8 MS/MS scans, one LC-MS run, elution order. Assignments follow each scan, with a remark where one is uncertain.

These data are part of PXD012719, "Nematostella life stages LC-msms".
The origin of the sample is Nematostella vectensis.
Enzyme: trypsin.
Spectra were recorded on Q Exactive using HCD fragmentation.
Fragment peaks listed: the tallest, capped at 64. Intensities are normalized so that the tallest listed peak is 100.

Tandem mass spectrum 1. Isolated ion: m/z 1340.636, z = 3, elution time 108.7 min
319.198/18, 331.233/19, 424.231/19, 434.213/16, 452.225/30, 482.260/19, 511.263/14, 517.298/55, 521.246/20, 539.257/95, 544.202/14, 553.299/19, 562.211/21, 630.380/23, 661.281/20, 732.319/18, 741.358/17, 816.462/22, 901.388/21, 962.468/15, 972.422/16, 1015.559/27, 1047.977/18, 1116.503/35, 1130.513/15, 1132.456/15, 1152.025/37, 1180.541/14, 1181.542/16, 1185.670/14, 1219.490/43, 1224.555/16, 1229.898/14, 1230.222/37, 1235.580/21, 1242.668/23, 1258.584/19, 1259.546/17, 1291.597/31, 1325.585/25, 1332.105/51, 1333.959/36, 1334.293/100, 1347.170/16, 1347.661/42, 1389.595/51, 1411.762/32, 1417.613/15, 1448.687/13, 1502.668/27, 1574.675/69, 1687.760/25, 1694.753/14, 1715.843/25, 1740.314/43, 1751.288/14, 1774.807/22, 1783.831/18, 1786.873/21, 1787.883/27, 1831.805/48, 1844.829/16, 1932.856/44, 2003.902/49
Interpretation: GGLSHSPQMEVSDREGENLAHAGSC[Carbamidomethyl]PEAVAQWIGELAK at M+2
Confidence: 0.90
Monoisotopic mass: 4016.8745 Da | Organism: Nematostella vectensis | Measured neutral mass: 4018.886 Da (M+2 peak)
Peak labels: 331.233 -> y3 +LAK; 517.298 -> y5 +GE; 630.380 -> y6 +I; 816.462 -> y7 +W; 1015.559 -> y9 +AQ; 1185.670 -> y11 +AV; 1411.762 -> y13 +PE; 1715.843 -> y16 +GSC[Carbamidomethyl]; 1786.873 -> y17 +A; 962.468 -> y18^2 +H; 1347.170 -> y25^2; 1740.314 -> y32^2; 1783.831 -> y33^2 +S; 452.225 -> b5; 539.257 -> b6 +S; 1325.585 -> b13; 1047.977 -> b20^2; 1116.503 -> b21^2 +H; 1152.025 -> b22^2 +A; 1180.541 -> b23^2 +G; 1694.753 -> b32^2; 1751.288 -> b33^2 +I; 1774.807 -> y33-H2O^2; 434.213 -> b5-H2O; 521.246 -> b6-H2O; 424.231 -> a5; 511.263 -> a6; 1333.959 -> parent-H2O^3; 1334.293 -> parent-NH3^3; 1347.661 -> y25^2 iso1; 1787.883 -> y17 iso1

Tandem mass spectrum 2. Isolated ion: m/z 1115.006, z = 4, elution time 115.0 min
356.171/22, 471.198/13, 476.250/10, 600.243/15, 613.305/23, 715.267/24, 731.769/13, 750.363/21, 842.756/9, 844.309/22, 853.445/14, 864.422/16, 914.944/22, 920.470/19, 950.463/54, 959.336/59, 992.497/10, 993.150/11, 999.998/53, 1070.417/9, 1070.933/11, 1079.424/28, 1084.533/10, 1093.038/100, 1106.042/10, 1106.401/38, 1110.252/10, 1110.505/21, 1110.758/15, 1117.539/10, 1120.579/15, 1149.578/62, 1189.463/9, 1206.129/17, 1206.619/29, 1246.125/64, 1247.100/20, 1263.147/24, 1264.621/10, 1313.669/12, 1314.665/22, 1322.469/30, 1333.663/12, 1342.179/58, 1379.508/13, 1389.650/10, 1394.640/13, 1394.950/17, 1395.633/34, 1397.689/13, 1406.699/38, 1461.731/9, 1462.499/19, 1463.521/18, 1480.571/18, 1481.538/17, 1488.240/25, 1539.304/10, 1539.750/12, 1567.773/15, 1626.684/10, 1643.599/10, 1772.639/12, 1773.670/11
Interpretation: AHFDEDEDFTDGTYEGTNLLWVATHEFGHSLGLHHSDVR at M+2
Confidence: 0.99
Monoisotopic mass: 4453.9901 Da | Organism: Nematostella vectensis | Measured neutral mass: 4455.995 Da (M+2 peak)
Peak labels: 476.250 -> y4; 613.305 -> y5 +H; 750.363 -> y6 +H; 920.470 -> y8 +GL; 1120.579 -> y10 +SL; 1314.665 -> y12 +GH; 1461.731 -> y13 +F; 864.422 -> y15^2 +HE; 914.944 -> y16^2 +T; 950.463 -> y17^2 +A; 999.998 -> y18^2 +V; 1093.038 -> y19^2 +W; 1149.578 -> y20^2 +L; 1206.129 -> y21^2 +L; 1263.147 -> y22^2 +N; 1313.669 -> y23^2 +T; 1342.179 -> y24^2 +G; 1406.699 -> y25^2 +E; 1488.240 -> y26^2 +Y; 992.497 -> y26^3; 356.171 -> b3 +AHF; 471.198 -> b4 +D; 600.243 -> b5 +E; 715.267 -> b6 +D; 844.309 -> b7 +E; 959.336 -> b8 +D; 1106.401 -> b9 +F; 1322.469 -> b11 +TD; 1379.508 -> b12 +G; 1643.599 -> b14 +TY; 1772.639 -> b15 +E; 1079.424 -> b19^2; 1084.533 -> y19-NH3^2; 1333.663 -> y24-NH3^2; 1397.689 -> y25-H2O^2; 731.769 -> b13-H2O^2; 1070.417 -> b19-H2O^2; 1110.252 -> parent-NH3^4; 1110.505 -> parent-NH3^4 iso1; 1110.758 -> parent-NH3^4 iso2

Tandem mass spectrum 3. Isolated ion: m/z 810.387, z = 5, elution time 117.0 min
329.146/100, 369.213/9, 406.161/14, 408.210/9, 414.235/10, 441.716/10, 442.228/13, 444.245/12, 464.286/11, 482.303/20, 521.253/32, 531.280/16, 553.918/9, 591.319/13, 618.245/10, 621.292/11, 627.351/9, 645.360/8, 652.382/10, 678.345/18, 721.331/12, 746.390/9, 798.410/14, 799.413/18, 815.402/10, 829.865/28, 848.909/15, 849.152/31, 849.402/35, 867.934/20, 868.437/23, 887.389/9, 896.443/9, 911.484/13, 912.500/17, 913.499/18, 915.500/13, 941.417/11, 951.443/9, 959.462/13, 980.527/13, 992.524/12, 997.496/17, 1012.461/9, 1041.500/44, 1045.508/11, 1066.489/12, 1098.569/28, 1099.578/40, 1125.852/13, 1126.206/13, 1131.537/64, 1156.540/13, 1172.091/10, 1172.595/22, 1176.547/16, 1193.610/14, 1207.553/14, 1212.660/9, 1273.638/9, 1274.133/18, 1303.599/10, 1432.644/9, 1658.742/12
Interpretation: NVDVNIPVYVLHRDPDLWEN[Deamidated]PEEFDPEHFSPEAK
Confidence: 0.80
Also possible: something unlisted - 0.20
Measured neutral mass: 4046.899 Da
Peak labels: 444.245 -> y4; 531.280 -> y5 +S; 678.345 -> y6 +F; 815.402 -> y7 +H; 408.210 -> y7^2; 1041.500 -> y9 +PE; 521.253 -> y9^2; 1156.540 -> y10 +D; 1303.599 -> y11 +F; 1432.644 -> y12 +E; 1658.742 -> y14 +PE; 829.865 -> y14^2; 887.389 -> y15^2 +N[Deamidated]; 941.417 -> y23^3; 1066.489 -> y26^3 +YVL; 1207.553 -> y30^3; 329.146 -> b3 +NVD; 980.527 -> b17^2; 997.496 -> b9-NH3; 406.161 -> internal EEF; 442.228 -> internal DVNI; 618.245 -> internal PEEFD

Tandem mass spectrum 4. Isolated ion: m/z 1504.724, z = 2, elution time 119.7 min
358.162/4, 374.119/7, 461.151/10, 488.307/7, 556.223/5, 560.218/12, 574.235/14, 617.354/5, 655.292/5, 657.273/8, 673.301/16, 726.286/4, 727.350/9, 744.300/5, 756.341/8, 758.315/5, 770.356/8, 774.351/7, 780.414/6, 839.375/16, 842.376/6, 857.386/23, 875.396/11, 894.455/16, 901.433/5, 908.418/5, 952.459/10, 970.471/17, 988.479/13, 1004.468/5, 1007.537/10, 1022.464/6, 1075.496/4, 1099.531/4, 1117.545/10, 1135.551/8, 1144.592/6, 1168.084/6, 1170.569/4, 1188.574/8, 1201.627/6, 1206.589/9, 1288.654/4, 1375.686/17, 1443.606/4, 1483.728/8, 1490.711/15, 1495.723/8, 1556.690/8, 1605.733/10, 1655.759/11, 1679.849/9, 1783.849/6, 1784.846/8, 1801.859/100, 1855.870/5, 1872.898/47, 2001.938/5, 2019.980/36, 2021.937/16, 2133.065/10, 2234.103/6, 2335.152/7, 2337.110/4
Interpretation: LSDEEVTTLFAPVDDSSGHINYEELVK at M+1
Confidence: 0.99
Monoisotopic mass: 3006.4346 Da | Organism: Nematostella vectensis | Measured neutral mass: 3007.433 Da (M+1 peak)
Peak labels: 488.307 -> y4; 617.354 -> y5 +E; 780.414 -> y6 +Y; 894.455 -> y7 +N; 1007.537 -> y8 +I; 1144.592 -> y9 +H; 1201.627 -> y10 +G; 1288.654 -> y11 +S; 1375.686 -> y12 +S; 1490.711 -> y13 +D; 1605.733 -> y14 +D; 1801.859 -> y16 +PV; 901.433 -> y16^2; 1872.898 -> y17 +A; 2019.980 -> y18 +F; 2133.065 -> y19 +L; 2234.103 -> y20 +T; 1117.545 -> y20^2; 2335.152 -> y21 +T; 1168.084 -> y21^2; 574.235 -> b5; 673.301 -> b6 +V; 774.351 -> b7 +T; 875.396 -> b8 +T; 988.479 -> b9 +L; 1135.551 -> b10 +F; 1206.589 -> b11 +A; 1783.849 -> y16-H2O; 1784.846 -> y16-NH3; 1855.870 -> y17-NH3; 2001.938 -> y18-H2O; 556.223 -> b5-H2O; 655.292 -> b6-H2O; 756.341 -> b7-H2O; 857.386 -> b8-H2O; 970.471 -> b9-H2O; 1188.574 -> b11-H2O; 1495.723 -> parent-NH3^2; 358.162 -> internal EEV; 374.119 -> internal DEE; 461.151 -> internal SDEE

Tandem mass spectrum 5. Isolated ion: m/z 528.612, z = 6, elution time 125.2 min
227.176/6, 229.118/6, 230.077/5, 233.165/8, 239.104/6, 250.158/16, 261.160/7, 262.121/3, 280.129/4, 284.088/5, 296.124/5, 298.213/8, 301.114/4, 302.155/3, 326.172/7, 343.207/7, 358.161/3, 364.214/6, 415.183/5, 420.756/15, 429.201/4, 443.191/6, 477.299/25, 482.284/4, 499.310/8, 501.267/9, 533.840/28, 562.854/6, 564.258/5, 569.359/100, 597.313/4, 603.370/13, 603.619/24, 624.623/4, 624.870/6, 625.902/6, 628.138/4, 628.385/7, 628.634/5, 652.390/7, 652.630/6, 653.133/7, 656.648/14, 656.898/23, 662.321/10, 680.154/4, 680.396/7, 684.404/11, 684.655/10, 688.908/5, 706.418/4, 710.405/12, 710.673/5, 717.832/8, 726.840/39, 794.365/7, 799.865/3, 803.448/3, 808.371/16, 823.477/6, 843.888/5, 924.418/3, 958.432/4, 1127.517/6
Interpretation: IFMHPNYHSPVQ[Deamidated]YANDIALLLLDRPAR at M+1
Confidence: 0.85
Also possible: something unlisted - 0.15
Monoisotopic mass: 3164.6230 Da | Organism: Nematostella vectensis | Measured neutral mass: 3165.628 Da (M+1 peak)
Peak labels: 343.207 -> y3 +PAR; 499.310 -> y4 +R; 250.158 -> y4^2; 364.214 -> y6^2 +LD; 420.756 -> y7^2 +L; 477.299 -> y8^2 +L; 533.840 -> y9^2 +L; 569.359 -> y10^2 +A; 625.902 -> y11^2 +I; 261.160 -> b2 +IF; 1127.517 -> b9; 564.258 -> b9^2; 662.321 -> b11^2 +PV; 726.840 -> b12^2 +Q[Deamidated]; 808.371 -> b13^2 +Y; 843.888 -> b14^2 +A; 958.432 -> b16^2 +ND; 482.284 -> y4-NH3; 597.313 -> y5-NH3; 823.477 -> y7-NH3; 717.832 -> b12-H2O^2; 799.865 -> b13-NH3^2; 233.165 -> a2; 227.176 -> internal LL; 229.118 -> internal VQ[Deamidated]; 230.077 -> internal ND; 298.213 -> internal IAL; 301.114 -> internal AND; 326.172 -> internal PVQ[Deamidated]

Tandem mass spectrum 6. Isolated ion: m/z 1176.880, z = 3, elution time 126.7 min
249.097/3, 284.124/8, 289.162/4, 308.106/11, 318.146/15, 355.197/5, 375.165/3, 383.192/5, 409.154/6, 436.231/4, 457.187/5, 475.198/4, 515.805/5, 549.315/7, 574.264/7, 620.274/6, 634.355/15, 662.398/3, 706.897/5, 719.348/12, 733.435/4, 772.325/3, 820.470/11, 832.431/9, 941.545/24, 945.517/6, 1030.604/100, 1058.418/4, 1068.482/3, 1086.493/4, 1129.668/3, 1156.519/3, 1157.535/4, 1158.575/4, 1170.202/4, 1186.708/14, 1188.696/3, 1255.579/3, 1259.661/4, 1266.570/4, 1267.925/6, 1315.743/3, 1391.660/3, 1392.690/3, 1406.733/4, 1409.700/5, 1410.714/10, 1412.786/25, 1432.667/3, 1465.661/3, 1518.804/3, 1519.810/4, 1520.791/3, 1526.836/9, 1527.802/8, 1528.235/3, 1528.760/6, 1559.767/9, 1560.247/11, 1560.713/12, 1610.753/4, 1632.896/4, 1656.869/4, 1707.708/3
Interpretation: FC[Carbamidomethyl]TPSANC[Carbamidomethyl]EIM[Oxidation]DKDWEN[Deamidated]PEGVPISAILFGGR at M+1
Confidence: 0.55
Also possible: FC[Carbamidomethyl]TPSAN[Deamidated]C[Carbamidomethyl]EIM[Oxidation]DKDWENPEGVPISAILFGGR at M+1 - 0.30; something unlisted - 0.15
Organism: Nematostella vectensis | Measured neutral mass: 3527.618 Da (M+1 peak)
Peak labels (first sequence): 289.162 -> y3 +GGR; 436.231 -> y4 +F; 549.315 -> y5 +L; 662.398 -> y6 +I; 733.435 -> y7 +A; 820.470 -> y8 +S; 1030.604 -> y10 +PI; 515.805 -> y10^2; 1129.668 -> y11 +V; 1186.708 -> y12 +G; 1315.743 -> y13 +E; 1412.786 -> y14 +P; 706.897 -> y14^2; 1527.802 -> y15 +N[Deamidated]; 1656.869 -> y16 +E; 1432.667 -> y25^2; 1560.247 -> y28^2 +PSA; 1610.753 -> y29^2 +T; 308.106 -> b2 +FC[Carbamidomethyl]; 409.154 -> b3 +T; 1058.418 -> b17^2; 1528.235 -> y28-CH4SO^2; 284.124 -> internal PEG; 383.192 -> internal PEGV

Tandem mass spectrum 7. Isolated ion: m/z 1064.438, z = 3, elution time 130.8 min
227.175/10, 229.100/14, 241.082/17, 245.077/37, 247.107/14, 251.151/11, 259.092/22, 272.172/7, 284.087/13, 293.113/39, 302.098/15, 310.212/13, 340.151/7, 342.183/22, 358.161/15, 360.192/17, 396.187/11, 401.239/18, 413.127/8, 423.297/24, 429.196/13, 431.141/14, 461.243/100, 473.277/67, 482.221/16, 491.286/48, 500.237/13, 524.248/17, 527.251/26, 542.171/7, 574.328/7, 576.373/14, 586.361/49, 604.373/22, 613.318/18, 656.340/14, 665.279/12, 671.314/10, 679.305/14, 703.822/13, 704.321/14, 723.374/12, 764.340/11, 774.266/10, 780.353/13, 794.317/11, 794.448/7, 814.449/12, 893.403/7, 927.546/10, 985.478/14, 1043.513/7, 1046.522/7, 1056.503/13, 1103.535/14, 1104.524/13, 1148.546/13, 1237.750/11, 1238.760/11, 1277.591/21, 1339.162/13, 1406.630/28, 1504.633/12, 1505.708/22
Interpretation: EDLAALEKDYEEVGADSVADAEEEEGDEY at M+1
Confidence: 0.90
Monoisotopic mass: 3189.3157 Da | Organism: Nematostella vectensis | Measured neutral mass: 3190.292 Da (M+1 peak)
Peak labels: 245.077 -> b2 +ED; 358.161 -> b3 +L; 429.196 -> b4 +A; 500.237 -> b5 +A; 613.318 -> b6 +L; 985.478 -> b9 +EKD; 1148.546 -> b10 +Y; 1277.591 -> b11 +E; 1406.630 -> b12 +E; 703.822 -> b12^2; 1505.708 -> b13 +V; 293.113 -> y2-H2O; 340.151 -> b3-H2O; 482.221 -> b5-H2O; 284.087 -> internal EGD-H2O; 302.098 -> internal EGD; 431.141 -> internal EEGD; 704.321 -> b12^2 iso1

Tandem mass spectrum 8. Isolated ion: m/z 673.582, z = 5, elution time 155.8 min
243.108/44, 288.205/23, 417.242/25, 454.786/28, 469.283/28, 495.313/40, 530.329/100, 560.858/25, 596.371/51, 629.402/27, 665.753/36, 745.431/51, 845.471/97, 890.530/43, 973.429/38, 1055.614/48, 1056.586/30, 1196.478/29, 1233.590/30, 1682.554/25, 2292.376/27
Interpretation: LANKVPVVSVIAILGTTEESAVDPLTDVIELR at M+2
Confidence: 0.90
Monoisotopic mass: 3360.8756 Da | Measured neutral mass: 3362.874 Da (M+2 peak)
Peak labels: 288.205 -> y2 +LR; 417.242 -> y3 +E; 530.329 -> y4 +I; 629.402 -> y5 +V; 845.471 -> y7 +TD; 1055.614 -> y9 +PL; 454.786 -> b9^2; 560.858 -> b11^2 +VI; 596.371 -> b12^2 +A; 890.530 -> b9-H2O; 495.313 -> b10-H2O^2